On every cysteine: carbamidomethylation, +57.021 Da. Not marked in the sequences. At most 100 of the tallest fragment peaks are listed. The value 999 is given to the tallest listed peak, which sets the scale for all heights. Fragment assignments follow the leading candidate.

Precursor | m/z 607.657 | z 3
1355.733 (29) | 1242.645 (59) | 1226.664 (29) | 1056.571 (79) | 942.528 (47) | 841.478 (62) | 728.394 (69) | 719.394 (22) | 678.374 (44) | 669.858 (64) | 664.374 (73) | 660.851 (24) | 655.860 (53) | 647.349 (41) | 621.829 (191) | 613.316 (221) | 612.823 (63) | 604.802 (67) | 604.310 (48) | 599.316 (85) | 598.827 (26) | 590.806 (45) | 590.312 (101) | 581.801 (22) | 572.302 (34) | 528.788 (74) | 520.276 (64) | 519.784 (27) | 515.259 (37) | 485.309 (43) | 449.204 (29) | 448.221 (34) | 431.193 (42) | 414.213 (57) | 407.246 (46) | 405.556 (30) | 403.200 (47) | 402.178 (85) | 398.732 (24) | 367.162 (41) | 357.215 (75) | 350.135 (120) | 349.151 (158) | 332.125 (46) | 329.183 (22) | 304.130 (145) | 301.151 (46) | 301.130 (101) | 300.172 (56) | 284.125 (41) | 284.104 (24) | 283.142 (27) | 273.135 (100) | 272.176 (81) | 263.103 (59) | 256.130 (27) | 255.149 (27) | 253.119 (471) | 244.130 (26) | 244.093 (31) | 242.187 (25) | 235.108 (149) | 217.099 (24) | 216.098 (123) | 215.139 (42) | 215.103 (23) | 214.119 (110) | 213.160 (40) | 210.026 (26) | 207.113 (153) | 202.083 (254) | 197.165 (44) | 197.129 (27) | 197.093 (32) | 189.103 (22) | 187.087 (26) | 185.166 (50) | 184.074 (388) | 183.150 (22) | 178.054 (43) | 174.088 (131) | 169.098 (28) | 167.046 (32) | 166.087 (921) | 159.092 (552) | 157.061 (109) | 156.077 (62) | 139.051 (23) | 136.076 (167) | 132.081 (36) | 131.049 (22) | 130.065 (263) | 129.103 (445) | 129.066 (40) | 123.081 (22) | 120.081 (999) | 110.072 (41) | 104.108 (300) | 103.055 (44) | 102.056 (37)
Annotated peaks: 102.056 (Imm-E), 120.081 (Imm-F), 159.092 (Imm-W), 166.087 (y1), 174.088 (NS-CO internal), 184.074 (NS-H2O internal), 185.166 (IV-CO internal), 197.129 (LT-H2O internal), 202.083 (NS internal), 213.160 (IV internal), 214.119 (VN internal), 215.139 (LT internal), 216.098 (TN internal), 235.108 (y2-H2O), 242.187 (b2), 244.093 (NE internal), 244.130 (DK internal), 253.119 (y2), 272.176 (WI-CO internal), 273.135 (NW-CO internal), 283.142 (VNS-H2O internal), 300.172 (WI internal), 301.130 (NW internal), 301.151 (VNS internal), 329.183 (LTN internal), 349.151 (y3-H2O), 350.135 (y3-NH3), 357.215 (b3), 367.162 (y3), 402.178 (TNW internal), 414.213 (NWI internal), 448.221 (y4-H2O), 449.204 (y4-NH3), 485.309 (b4), 515.259 (LTNW internal), 519.784 (b9-H2O++), 520.276 (b9-NH3++), 528.788 (b9++), 612.823 (b10-H2O++), 613.316 (b10-NH3++), 621.829 (b10++), 669.858 (b11-NH3++), 678.374 (b11++), 719.394 (b12-NH3++), 728.394 (b6), 841.478 (b7), 942.528 (b8), 1056.571 (b9), 1242.645 (b10), 1355.733 (b11)
Proposed sequence: KIDKNELTNWIVNSF
ID confidence: 0.99
Alternative assignments: nothing close
PTMs: none
Formula: C83H129N21O25
Calculated monoisotopic mass: 1819.9468 Da
Backbone bonds with an ion: 12 of 14
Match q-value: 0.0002
Protein match: Reticulocalbin-3 (BOX15_Mlig024316g1, A0A267GP25)
Protein positions: 91-105
Protein's organism: Macrostomum lignano
Order not fixed by the main ion series: K1-I2, N5-E6

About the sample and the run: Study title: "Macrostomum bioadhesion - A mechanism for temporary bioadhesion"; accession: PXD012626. In terms of species, the sample is from Macrostomum lignano. Sample details: strain: DV1; material: tail tissue; extract: deglycosylated. The protease used was Lys-N. MS instrument: Q Exactive | fragmentation: HCD.